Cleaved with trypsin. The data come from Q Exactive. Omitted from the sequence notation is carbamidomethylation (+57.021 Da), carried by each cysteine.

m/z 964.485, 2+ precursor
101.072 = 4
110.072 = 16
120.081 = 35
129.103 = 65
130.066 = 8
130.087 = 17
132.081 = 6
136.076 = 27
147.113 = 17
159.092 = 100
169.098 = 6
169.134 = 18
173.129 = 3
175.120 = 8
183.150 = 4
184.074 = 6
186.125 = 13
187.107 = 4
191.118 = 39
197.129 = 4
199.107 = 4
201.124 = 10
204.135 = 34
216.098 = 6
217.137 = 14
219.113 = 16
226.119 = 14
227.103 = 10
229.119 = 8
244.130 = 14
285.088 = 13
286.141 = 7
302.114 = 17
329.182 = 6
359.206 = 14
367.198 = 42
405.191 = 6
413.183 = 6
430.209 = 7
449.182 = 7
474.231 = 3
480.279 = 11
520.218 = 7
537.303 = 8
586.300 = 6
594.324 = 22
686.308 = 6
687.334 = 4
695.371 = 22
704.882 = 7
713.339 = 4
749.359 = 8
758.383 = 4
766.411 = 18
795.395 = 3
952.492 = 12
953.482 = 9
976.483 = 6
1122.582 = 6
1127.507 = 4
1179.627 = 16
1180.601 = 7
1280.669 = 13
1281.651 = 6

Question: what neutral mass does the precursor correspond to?
(m/z − 1.00728) × 2 = 1926.955 Da.

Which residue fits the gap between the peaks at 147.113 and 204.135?
Measured gap 57.022 versus residue mass 57.021: a match to glycine (G).

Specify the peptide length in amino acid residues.
A total of 18 residues.

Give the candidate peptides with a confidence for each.
AFWDKTGGLWATGGLYGK
Chance of being right: 0.99

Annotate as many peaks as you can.
159.092 imm(W) | 129.103 y1-H2O | 367.198 y3 | 191.118 a2 | 120.081 imm(F) | 204.135 y2 | 136.076 imm(Y) | 695.371 y7 | 594.324 y6 | 766.411 y8 | 302.114 int WD | 147.113 y1 | 130.087 y1-NH3 | 219.113 b2 | 1179.627 y12 | 244.130 int DK | 1280.669 y13 | 186.125 y2-H2O | 952.492 y9 | 480.279 y4 | 537.303 y5 | 749.359 b6 | 449.182 int FWD | 704.882 y14²⁺ | 520.218 b4 | 430.209 int WDK | 405.191 b3 | 1122.582 y11 | 976.483 b9 | 329.182 int TGGL | 216.098 int TGG | 687.334 b13-H2O²⁺ | 187.107 y2-NH3

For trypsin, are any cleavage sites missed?
1 found, after K5.

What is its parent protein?
Non-anchored cell wall protein 4 (ncw-4, Q7SHF6), residues 92 to 109.

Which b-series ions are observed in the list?
b2, b3, b4, b6 and b9.

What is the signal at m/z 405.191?
That's b3 at m/z 405.191, in other words the first 3 residues (AFW), charge 1+.